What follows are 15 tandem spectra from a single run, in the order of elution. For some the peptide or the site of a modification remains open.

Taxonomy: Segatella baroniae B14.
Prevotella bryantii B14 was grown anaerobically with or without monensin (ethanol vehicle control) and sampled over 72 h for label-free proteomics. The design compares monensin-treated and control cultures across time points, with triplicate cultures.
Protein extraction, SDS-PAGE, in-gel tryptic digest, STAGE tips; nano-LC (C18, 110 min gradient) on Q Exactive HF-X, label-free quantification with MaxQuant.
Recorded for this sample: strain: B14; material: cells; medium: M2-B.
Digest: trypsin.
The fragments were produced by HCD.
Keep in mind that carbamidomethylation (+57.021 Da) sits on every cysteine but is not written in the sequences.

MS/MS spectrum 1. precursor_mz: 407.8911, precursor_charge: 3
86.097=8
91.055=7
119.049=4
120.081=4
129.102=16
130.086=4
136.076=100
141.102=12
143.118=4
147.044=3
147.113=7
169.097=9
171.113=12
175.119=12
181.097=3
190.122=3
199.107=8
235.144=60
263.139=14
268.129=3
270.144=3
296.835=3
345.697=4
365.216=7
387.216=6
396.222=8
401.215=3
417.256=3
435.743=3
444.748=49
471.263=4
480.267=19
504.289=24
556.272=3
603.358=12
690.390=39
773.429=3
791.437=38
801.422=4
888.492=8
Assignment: YVAPTSVSNKR
Posterior probability: 0.99
Order taken from the database: Y1-V2, N9-K10
Peak annotations:
86.097=8 ?
91.055=7 ?
119.049=4 ?
120.081=4 ?
129.102=16 ?
130.086=4 ?
136.076=100 immonium Y
141.102=12 int(AP-CO)
143.118=4 int(VA-CO)
147.044=3 ?
147.113=7 ?
169.097=9 int(AP)
171.113=12 int(VA)
175.119=12 y(1)
181.097=3 int(PT-H2O)
190.122=3 ?
199.107=8 int(PT)
235.144=60 a(2)
263.139=14 b(2)
268.129=3 ?
270.144=3 int(APT)
296.835=3 y(8)(3+)
345.697=4 y(6)(2+)
365.216=7 ?
387.216=6 y(7)-H2O(2+)
396.222=8 y(7)(2+)
401.215=3 ?
417.256=3 y(3)
435.743=3 y(8)-H2O(2+)
444.748=49 y(8)(2+)
471.263=4 y(9)-H2O(2+)
480.267=19 y(9)(2+)
504.289=24 y(4)
556.272=3 ?
603.358=12 y(5)
690.390=39 y(6)
773.429=3 y(7)-H2O
791.437=38 y(7)
801.422=4 ?
888.492=8 y(8)

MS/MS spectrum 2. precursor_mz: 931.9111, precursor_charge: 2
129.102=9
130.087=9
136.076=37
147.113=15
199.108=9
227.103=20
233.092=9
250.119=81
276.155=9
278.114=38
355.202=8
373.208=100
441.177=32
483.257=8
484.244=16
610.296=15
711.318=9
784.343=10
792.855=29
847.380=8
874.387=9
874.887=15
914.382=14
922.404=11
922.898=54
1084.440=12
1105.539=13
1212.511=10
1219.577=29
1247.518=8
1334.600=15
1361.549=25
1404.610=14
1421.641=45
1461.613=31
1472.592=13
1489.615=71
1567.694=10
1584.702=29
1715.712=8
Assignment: NYYSDNGNRYNQPEK isolated at M+1
Posterior probability: 0.99
Order taken from the database: G7-R9
Peak annotations:
129.102=9 y(1)-H2O
130.087=9 y(1)-NH3
136.076=37 immonium Y
147.113=15 y(1)
199.108=9 int(PE-CO)
227.103=20 int(PE)
233.092=9 ?
250.119=81 a(2)
276.155=9 y(2)
278.114=38 b(2)
355.202=8 y(3)-H2O
373.208=100 y(3)
441.177=32 b(3)
483.257=8 y(4)-H2O
484.244=16 y(4)-NH3
610.296=15 y(10)(2+)
711.318=9 y(12)(2+)
784.343=10 y(13)-NH3(2+)
792.855=29 y(13)(2+)
847.380=8 ?
874.387=9 y(14)(2+)
874.887=15 y(14)(2+) isotope
914.382=14 ?
922.404=11 precursor-H2O(2+)
922.898=54 precursor-NH3(2+)
1084.440=12 b(9)
1105.539=13 y(9)
1212.511=10 ?
1219.577=29 y(10)
1247.518=8 b(10)
1334.600=15 y(11)
1361.549=25 b(11)
1404.610=14 y(12)-NH3
1421.641=45 y(12)
1461.613=31 a(12)
1472.592=13 b(12)-NH3
1489.615=71 b(12)
1567.694=10 y(13)-NH3
1584.702=29 y(13)
1715.712=8 b(14)

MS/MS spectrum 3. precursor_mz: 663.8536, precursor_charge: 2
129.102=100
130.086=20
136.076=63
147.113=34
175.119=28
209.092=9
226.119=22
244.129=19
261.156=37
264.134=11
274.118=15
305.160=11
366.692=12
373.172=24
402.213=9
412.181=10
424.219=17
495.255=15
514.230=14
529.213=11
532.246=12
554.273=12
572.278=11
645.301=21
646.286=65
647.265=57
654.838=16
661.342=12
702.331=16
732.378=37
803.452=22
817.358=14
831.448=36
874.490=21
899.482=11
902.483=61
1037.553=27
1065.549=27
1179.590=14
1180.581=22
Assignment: RLNYNAVAYNK isolated at M+1
Posterior probability: 0.99
Order taken from the database: R1-N5
Peak annotations:
129.102=100 y(1)-H2O
130.086=20 y(1)-NH3
136.076=63 immonium Y
147.113=34 y(1)
175.119=28 ?
209.092=9 ?
226.119=22 ?
244.129=19 y(2)-NH3
261.156=37 y(2)
264.134=11 ?
274.118=15 ?
305.160=11 ?
366.692=12 b(6)(2+)
373.172=24 ?
402.213=9 ?
412.181=10 ?
424.219=17 y(3)
495.255=15 y(4)
514.230=14 ?
529.213=11 ?
532.246=12 ?
554.273=12 ?
572.278=11 ?
645.301=21 ?
646.286=65 ?
647.265=57 ?
654.838=16 precursor-NH3(2+)
661.342=12 b(5)
702.331=16 ?
732.378=37 b(6)
803.452=22 a(7)
817.358=14 ?
831.448=36 b(7)
874.490=21 a(8)
899.482=11 ?
902.483=61 b(8)
1037.553=27 a(9)
1065.549=27 b(9)
1179.590=14 b(10)
1180.581=22 ?

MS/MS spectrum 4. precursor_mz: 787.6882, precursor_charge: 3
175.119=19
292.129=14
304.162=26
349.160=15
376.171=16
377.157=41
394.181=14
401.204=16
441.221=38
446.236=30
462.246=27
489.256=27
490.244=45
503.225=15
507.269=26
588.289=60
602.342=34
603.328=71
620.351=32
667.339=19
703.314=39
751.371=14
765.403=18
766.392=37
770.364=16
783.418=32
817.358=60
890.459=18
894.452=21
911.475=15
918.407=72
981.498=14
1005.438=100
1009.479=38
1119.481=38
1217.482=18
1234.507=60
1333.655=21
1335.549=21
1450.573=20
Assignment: QGAHIIYQDTN(deam)NSTNDFHER
Posterior probability: 0.90
Other candidates: QGAHIIYQDTNN(deam)STNDFHER - 0.10
Localization is not certain.
Order taken from the database: Q1-H4
Peak annotations for the first candidate:
175.119=19 y(1)
292.129=14 int(YQ)
304.162=26 y(2)
349.160=15 ?
376.171=16 b(4)-H2O
377.157=41 b(4)-NH3
394.181=14 b(4)
401.204=16 ?
441.221=38 y(3)
446.236=30 ?
462.246=27 ?
489.256=27 b(5)-H2O
490.244=45 b(5)-NH3
503.225=15 y(8)(2+)
507.269=26 b(5)
588.289=60 y(4)
602.342=34 b(6)-H2O
603.328=71 b(6)-NH3
620.351=32 b(6)
667.339=19 ?
703.314=39 y(5)
751.371=14 ?
765.403=18 b(7)-H2O
766.392=37 b(7)-NH3
770.364=16 ?
783.418=32 b(7)
817.358=60 y(6)
890.459=18 ?
894.452=21 b(8)-NH3
911.475=15 b(8)
918.407=72 y(7)
981.498=14 ?
1005.438=100 y(8)
1009.479=38 b(9)-NH3
1119.481=38 y(9)
1217.482=18 y(10)-NH3
1234.507=60 y(10)
1333.655=21 ?
1335.549=21 y(11)
1450.573=20 y(12)

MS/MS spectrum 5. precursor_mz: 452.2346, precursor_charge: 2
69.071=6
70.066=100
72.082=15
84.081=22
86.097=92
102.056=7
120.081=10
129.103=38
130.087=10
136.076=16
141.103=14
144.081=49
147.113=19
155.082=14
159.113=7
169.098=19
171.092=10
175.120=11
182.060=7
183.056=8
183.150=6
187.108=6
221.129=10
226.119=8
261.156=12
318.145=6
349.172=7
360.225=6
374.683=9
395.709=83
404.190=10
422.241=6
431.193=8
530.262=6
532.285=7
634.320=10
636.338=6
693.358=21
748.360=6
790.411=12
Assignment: PATPFNEK
Posterior probability: 0.50
Peak annotations:
69.071=6 ?
70.066=100 immonium P
72.082=15 ?
84.081=22 immonium K-NH3
86.097=92 ?
102.056=7 immonium E
120.081=10 immonium F
129.103=38 y(1)-H2O
130.087=10 y(1)-NH3
136.076=16 ?
141.103=14 a(2)
144.081=49 ?
147.113=19 y(1)
155.082=14 ?
159.113=7 ?
169.098=19 b(2)
171.092=10 ?
175.120=11 ?
182.060=7 ?
183.056=8 ?
183.150=6 ?
187.108=6 ?
221.129=10 ?
226.119=8 ?
261.156=12 ?
318.145=6 ?
349.172=7 ?
360.225=6 ?
374.683=9 ?
395.709=83 ?
404.190=10 ?
422.241=6 ?
431.193=8 ?
530.262=6 ?
532.285=7 ?
634.320=10 y(5)
636.338=6 ?
693.358=21 ?
748.360=6 ?
790.411=12 ?

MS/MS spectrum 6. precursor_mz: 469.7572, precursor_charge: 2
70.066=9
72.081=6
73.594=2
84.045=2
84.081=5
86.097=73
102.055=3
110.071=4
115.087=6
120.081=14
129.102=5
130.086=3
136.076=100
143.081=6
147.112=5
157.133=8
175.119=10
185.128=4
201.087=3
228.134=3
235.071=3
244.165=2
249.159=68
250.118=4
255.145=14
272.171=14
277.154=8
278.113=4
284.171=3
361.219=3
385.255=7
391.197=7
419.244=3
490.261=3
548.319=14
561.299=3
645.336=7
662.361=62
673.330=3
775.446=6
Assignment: YINYLPR
Posterior probability: 0.99
Order taken from the database: none
Peak annotations:
70.066=9 immonium P
72.081=6 ?
73.594=2 ?
84.045=2 ?
84.081=5 ?
86.097=73 immonium L/I
102.055=3 ?
110.071=4 ?
115.087=6 ?
120.081=14 ?
129.102=5 ?
130.086=3 ?
136.076=100 immonium Y
143.081=6 ?
147.112=5 ?
157.133=8 ?
175.119=10 y(1)
185.128=4 ?
201.087=3 ?
228.134=3 int(IN)
235.071=3 ?
244.165=2 ?
249.159=68 a(2)
250.118=4 int(NY-CO)
255.145=14 y(2)-NH3
272.171=14 y(2)
277.154=8 b(2)
278.113=4 int(NY)
284.171=3 ?
361.219=3 ?
385.255=7 y(3)
391.197=7 b(3)
419.244=3 ?
490.261=3 ?
548.319=14 y(4)
561.299=3 ?
645.336=7 y(5)-NH3
662.361=62 y(5)
673.330=3 ?
775.446=6 y(6)

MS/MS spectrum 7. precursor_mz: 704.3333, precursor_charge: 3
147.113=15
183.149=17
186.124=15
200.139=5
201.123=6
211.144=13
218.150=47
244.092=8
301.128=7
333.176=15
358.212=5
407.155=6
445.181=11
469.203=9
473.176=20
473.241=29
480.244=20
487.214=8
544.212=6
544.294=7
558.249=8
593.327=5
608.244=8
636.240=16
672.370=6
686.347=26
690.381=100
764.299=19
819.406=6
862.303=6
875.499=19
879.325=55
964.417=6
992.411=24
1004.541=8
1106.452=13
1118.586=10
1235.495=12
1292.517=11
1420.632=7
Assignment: DGYHYQDINEGKPIFDAK isolated at M+1
Posterior probability: 0.99
Order taken from the database: D1-H4
Peak annotations:
147.113=15 y(1)
183.149=17 int(PI-CO)
186.124=15 int(GK)
200.139=5 y(2)-H2O
201.123=6 y(2)-NH3
211.144=13 int(PI)
218.150=47 y(2)
244.092=8 int(QD)
301.128=7 int(YH)
333.176=15 y(3)
358.212=5 int(PIF)
407.155=6 int(YQD)
445.181=11 a(4)
469.203=9 ?
473.176=20 b(4)
473.241=29 int(PIFD)
480.244=20 y(4)
487.214=8 ?
544.212=6 int(HYQD)
544.294=7 ?
558.249=8 ?
593.327=5 y(5)
608.244=8 a(5)
636.240=16 b(5)
672.370=6 y(6)-H2O
686.347=26 ?
690.381=100 y(6)
764.299=19 b(6)
819.406=6 y(14)(2+)
862.303=6 b(7)-NH3
875.499=19 y(8)
879.325=55 b(7)
964.417=6 a(8)
992.411=24 b(8)
1004.541=8 y(9)
1106.452=13 b(9)
1118.586=10 y(10)
1235.495=12 b(10)
1292.517=11 b(11)
1420.632=7 ?

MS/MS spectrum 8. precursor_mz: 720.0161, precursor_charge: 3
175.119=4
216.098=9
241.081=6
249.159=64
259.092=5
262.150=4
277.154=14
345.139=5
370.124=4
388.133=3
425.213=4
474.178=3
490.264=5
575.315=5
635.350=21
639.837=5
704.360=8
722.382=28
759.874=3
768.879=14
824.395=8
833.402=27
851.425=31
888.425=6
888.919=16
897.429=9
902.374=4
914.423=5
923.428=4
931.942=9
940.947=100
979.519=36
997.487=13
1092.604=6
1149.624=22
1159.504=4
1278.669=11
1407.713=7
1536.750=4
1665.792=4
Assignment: YLSQEEEEGIKESPLYSR isolated at M+1
Posterior probability: 0.99
Order taken from the database: P14-L15
Peak annotations:
175.119=4 y(1)
216.098=9 int(SQ)
241.081=6 int(EE-H2O)
249.159=64 a(2)
259.092=5 int(EE)
262.150=4 y(2)
277.154=14 b(2)
345.139=5 int(SQE)
370.124=4 int(EEE-H2O)
388.133=3 int(EEE)
425.213=4 y(3)
474.178=3 ?
490.264=5 y(8)(2+)
575.315=5 y(10)(2+)
635.350=21 y(5)
639.837=5 y(11)(2+)
704.360=8 y(12)(2+)
722.382=28 y(6)
759.874=3 y(13)-H2O(2+)
768.879=14 y(13)(2+)
824.395=8 y(14)-H2O(2+)
833.402=27 y(14)(2+)
851.425=31 y(7)
888.425=6 y(15)-H2O(2+)
888.919=16 y(15)-NH3(2+)
897.429=9 y(15)(2+)
902.374=4 ?
914.423=5 ?
923.428=4 ?
931.942=9 y(16)-H2O(2+)
940.947=100 y(16)(2+)
979.519=36 y(8)
997.487=13 y(17)(2+)
1092.604=6 y(9)
1149.624=22 y(10)
1159.504=4 ?
1278.669=11 y(11)
1407.713=7 y(12)
1536.750=4 y(13)
1665.792=4 y(14)

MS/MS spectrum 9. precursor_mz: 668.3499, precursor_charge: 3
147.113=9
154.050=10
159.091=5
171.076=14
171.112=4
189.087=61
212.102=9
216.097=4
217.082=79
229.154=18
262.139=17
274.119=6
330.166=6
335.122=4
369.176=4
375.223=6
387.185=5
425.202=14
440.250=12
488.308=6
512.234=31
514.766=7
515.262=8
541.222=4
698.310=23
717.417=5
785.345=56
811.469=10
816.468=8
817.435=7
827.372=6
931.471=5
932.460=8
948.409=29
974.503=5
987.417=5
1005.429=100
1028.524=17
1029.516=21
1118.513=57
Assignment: LKELQAQYPDN(deam)DVILDK
Posterior probability: 0.85
Order taken from the database: L1-Q7, N11-V13
Peak annotations:
147.113=9 y(1)
154.050=10 ?
159.091=5 ?
171.076=14 ?
171.112=4 ?
189.087=61 ?
212.102=9 ?
216.097=4 ?
217.082=79 ?
229.154=18 ?
262.139=17 y(2)
274.119=6 ?
330.166=6 ?
335.122=4 ?
369.176=4 ?
375.223=6 y(3)
387.185=5 ?
425.202=14 ?
440.250=12 ?
488.308=6 y(4)
512.234=31 ?
514.766=7 ?
515.262=8 y(9)(2+)
541.222=4 ?
698.310=23 ?
717.417=5 ?
785.345=56 ?
811.469=10 b(7)
816.468=8 ?
817.435=7 y(7)
827.372=6 ?
931.471=5 ?
932.460=8 y(8)
948.409=29 ?
974.503=5 ?
987.417=5 ?
1005.429=100 ?
1028.524=17 ?
1029.516=21 y(9)
1118.513=57 ?

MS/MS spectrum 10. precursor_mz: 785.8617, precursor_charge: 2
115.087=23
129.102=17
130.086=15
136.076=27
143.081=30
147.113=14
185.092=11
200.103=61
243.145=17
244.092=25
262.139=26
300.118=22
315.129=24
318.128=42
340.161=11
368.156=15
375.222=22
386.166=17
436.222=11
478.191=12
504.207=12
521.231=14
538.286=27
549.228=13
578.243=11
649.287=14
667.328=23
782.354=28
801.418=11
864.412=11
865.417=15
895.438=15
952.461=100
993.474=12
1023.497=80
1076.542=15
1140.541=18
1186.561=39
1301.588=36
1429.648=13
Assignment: TTDLFQ(deam)ADELAAM(ox)K
Posterior probability: 0.85
Order taken from the database: T1-D3, L4-Q6, A7-L10, A11-M13
Peak annotations:
115.087=23 ?
129.102=17 y(1)-H2O
130.086=15 y(1)-NH3
136.076=27 ?
143.081=30 ?
147.113=14 y(1)
185.092=11 b(2)-H2O
200.103=61 ?
243.145=17 ?
244.092=25 ?
262.139=26 ?
300.118=22 b(3)-H2O
315.129=24 ?
318.128=42 b(3)
340.161=11 ?
368.156=15 ?
375.222=22 ?
386.166=17 ?
436.222=11 y(4)
478.191=12 ?
504.207=12 ?
521.231=14 ?
538.286=27 ?
549.228=13 ?
578.243=11 ?
649.287=14 ?
667.328=23 ?
782.354=28 ?
801.418=11 ?
864.412=11 y(8)
865.417=15 ?
895.438=15 ?
952.461=100 ?
993.474=12 ?
1023.497=80 ?
1076.542=15 ?
1140.541=18 ?
1186.561=39 ?
1301.588=36 ?
1429.648=13 ?

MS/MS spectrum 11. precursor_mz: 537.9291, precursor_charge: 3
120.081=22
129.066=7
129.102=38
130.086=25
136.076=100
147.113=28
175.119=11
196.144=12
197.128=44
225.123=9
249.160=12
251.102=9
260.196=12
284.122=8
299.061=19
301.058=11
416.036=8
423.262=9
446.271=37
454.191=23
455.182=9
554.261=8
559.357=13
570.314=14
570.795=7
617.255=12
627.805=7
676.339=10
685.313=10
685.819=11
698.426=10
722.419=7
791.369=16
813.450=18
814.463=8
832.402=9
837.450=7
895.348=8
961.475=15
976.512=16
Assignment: QLDDYYDKFYIK isolated at M+1
Posterior probability: 0.99
Order taken from the database: Q1-L2, D4-Y5, K8-F9
Peak annotations:
120.081=22 immonium F
129.066=7 ?
129.102=38 y(1)-H2O
130.086=25 y(1)-NH3
136.076=100 immonium Y
147.113=28 y(1)
175.119=11 ?
196.144=12 ?
197.128=44 ?
225.123=9 b(2)-NH3
249.160=12 ?
251.102=9 ?
260.196=12 y(2)
284.122=8 ?
299.061=19 ?
301.058=11 ?
416.036=8 ?
423.262=9 y(3)
446.271=37 ?
454.191=23 b(4)-H2O
455.182=9 ?
554.261=8 int(YDKF)
559.357=13 ?
570.314=14 ?
570.795=7 ?
617.255=12 b(5)-H2O
627.805=7 y(9)(2+)
676.339=10 ?
685.313=10 y(10)(2+)
685.819=11 y(10)(2+) isotope
698.426=10 y(5)
722.419=7 ?
791.369=16 ?
813.450=18 y(6)
814.463=8 ?
832.402=9 ?
837.450=7 ?
895.348=8 b(7)-H2O
961.475=15 ?
976.512=16 y(7)

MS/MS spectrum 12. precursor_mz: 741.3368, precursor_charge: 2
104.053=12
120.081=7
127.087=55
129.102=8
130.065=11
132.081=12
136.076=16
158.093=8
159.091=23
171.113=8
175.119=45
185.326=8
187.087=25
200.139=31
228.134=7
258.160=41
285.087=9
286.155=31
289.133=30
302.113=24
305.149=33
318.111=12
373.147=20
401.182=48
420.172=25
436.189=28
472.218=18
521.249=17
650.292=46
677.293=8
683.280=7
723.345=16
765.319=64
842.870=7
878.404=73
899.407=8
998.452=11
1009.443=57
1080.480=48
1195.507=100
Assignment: VWDAMIDEMNTR isolated at M+1
Posterior probability: 0.99
Order taken from the database: V1-W2, M9-T11
Peak annotations:
104.053=12 immonium M
120.081=7 ?
127.087=55 ?
129.102=8 ?
130.065=11 ?
132.081=12 ?
136.076=16 ?
158.093=8 y(1)-NH3
159.091=23 immonium W
171.113=8 ?
175.119=45 y(1)
185.326=8 ?
187.087=25 ?
200.139=31 ?
228.134=7 ?
258.160=41 a(2)
285.087=9 ?
286.155=31 b(2)
289.133=30 ?
302.113=24 int(WD)
305.149=33 ?
318.111=12 int(DAM)
373.147=20 ?
401.182=48 b(3)
420.172=25 ?
436.189=28 ?
472.218=18 b(4)
521.249=17 y(4)
650.292=46 y(5)
677.293=8 ?
683.280=7 ?
723.345=16 ?
765.319=64 y(6)
842.870=7 ?
878.404=73 y(7)
899.407=8 ?
998.452=11 ?
1009.443=57 y(8)
1080.480=48 y(9)
1195.507=100 y(10)

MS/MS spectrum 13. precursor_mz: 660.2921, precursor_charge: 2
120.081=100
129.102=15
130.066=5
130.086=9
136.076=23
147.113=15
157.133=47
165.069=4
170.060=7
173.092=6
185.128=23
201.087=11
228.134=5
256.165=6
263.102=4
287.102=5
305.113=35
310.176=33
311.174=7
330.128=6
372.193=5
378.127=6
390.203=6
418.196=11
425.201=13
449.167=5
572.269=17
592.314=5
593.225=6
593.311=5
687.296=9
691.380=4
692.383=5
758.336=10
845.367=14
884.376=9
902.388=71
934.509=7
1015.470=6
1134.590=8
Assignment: (fo)-EFIGSADFDYK
Posterior probability: 0.85
Order taken from the database: E1-F2
Peak annotations:
120.081=100 immonium F
129.102=15 y(1)-H2O
130.066=5 ?
130.086=9 y(1)-NH3
136.076=23 immonium Y
147.113=15 y(1)
157.133=47 ?
165.069=4 ?
170.060=7 ?
173.092=6 ?
185.128=23 ?
201.087=11 ?
228.134=5 ?
256.165=6 ?
263.102=4 int(DF)
287.102=5 b(2)-H2O
305.113=35 b(2)
310.176=33 y(2)
311.174=7 ?
330.128=6 ?
372.193=5 ?
378.127=6 int(DFD)
390.203=6 a(3)
418.196=11 b(3)
425.201=13 y(3)
449.167=5 int(ADFD)
572.269=17 y(4)
592.314=5 ?
593.225=6 ?
593.311=5 ?
687.296=9 y(5)
691.380=4 ?
692.383=5 ?
758.336=10 y(6)
845.367=14 y(7)
884.376=9 y(8)-H2O
902.388=71 y(8)
934.509=7 ?
1015.470=6 y(9)
1134.590=8 ?

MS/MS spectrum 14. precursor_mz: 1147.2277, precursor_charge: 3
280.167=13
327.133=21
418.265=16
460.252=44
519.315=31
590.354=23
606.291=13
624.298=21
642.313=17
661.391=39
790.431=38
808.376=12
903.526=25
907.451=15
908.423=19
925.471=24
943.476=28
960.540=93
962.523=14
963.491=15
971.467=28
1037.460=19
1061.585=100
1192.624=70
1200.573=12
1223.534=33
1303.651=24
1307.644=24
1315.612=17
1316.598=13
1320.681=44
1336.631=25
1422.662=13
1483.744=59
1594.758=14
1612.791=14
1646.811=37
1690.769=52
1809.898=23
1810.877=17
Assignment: ESQPSLTTVQEDP(ox)SLYYYQMTGLEAATGTLK isolated at M+2
Posterior probability: 0.90
Order taken from the database: E1-L6, T7-V9, Q10-E11, P13-L15, G28-K31
Peak annotations:
280.167=13 ?
327.133=21 b(3)-H2O
418.265=16 y(4)
460.252=44 ?
519.315=31 y(5)
590.354=23 y(6)
606.291=13 ?
624.298=21 b(6)-H2O
642.313=17 b(6)
661.391=39 y(7)
790.431=38 y(8)
808.376=12 ?
903.526=25 y(9)
907.451=15 ?
908.423=19 ?
925.471=24 b(9)-H2O
943.476=28 b(9)
960.540=93 y(10)
962.523=14 ?
963.491=15 ?
971.467=28 ?
1037.460=19 ?
1061.585=100 y(11)
1192.624=70 y(12)
1200.573=12 b(11)
1223.534=33 ?
1303.651=24 y(13)-NH3
1307.644=24 ?
1315.612=17 b(12)
1316.598=13 ?
1320.681=44 y(13)
1336.631=25 ?
1422.662=13 ?
1483.744=59 y(14)
1594.758=14 ?
1612.791=14 ?
1646.811=37 y(15)
1690.769=52 ?
1809.898=23 y(16)
1810.877=17 ?

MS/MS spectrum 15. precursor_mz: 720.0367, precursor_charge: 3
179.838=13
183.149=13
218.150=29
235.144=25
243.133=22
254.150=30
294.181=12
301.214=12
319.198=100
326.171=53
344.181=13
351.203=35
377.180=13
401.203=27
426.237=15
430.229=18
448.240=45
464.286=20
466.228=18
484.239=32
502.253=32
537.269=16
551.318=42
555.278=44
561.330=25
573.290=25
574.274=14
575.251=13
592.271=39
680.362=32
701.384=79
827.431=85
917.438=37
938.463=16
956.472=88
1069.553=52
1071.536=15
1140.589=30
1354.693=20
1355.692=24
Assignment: VYNTNPIDVALEFESLGFK isolated at M+2
Posterior probability: 0.99
Order taken from the database: V1-N3, T4-N5, P6-I7, F18-K19
Peak annotations:
179.838=13 ?
183.149=13 ?
218.150=29 ?
235.144=25 a(2)
243.133=22 int(LE)
254.150=30 ?
294.181=12 y(2)
301.214=12 ?
319.198=100 ?
326.171=53 int(PID)
344.181=13 ?
351.203=35 y(3)
377.180=13 b(3)
401.203=27 ?
426.237=15 int(TNPI)
430.229=18 ?
448.240=45 ?
464.286=20 y(4)
466.228=18 ?
484.239=32 ?
502.253=32 ?
537.269=16 ?
551.318=42 y(5)
555.278=44 ?
561.330=25 ?
573.290=25 ?
574.274=14 ?
575.251=13 b(5)-NH3
592.271=39 b(5)
680.362=32 y(6)
701.384=79 ?
827.431=85 y(7)
917.438=37 b(8)
938.463=16 y(8)-H2O
956.472=88 y(8)
1069.553=52 y(9)
1071.536=15 ?
1140.589=30 y(10)
1354.693=20 y(12)
1355.692=24 y(12) isotope